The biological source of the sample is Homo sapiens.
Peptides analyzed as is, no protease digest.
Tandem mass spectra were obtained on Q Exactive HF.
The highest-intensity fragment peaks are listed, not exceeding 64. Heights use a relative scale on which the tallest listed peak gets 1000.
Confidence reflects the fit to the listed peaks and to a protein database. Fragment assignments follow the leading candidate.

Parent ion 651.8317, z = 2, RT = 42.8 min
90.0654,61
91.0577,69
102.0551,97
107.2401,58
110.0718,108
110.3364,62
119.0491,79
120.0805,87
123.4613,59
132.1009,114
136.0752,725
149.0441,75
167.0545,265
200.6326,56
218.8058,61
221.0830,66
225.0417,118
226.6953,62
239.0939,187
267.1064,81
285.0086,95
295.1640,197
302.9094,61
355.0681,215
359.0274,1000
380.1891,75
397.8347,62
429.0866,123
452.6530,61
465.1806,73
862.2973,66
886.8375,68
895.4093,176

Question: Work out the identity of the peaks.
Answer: 132.10 y1 +L; 295.16 y2 +Y; 267.11 b2 +HE; 380.19 b3 +L; 895.41 b8; 102.06 imm(E); 110.07 imm(H); 136.08 imm(Y)

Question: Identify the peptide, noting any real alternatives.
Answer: HELLEGSEIYL, probability 99%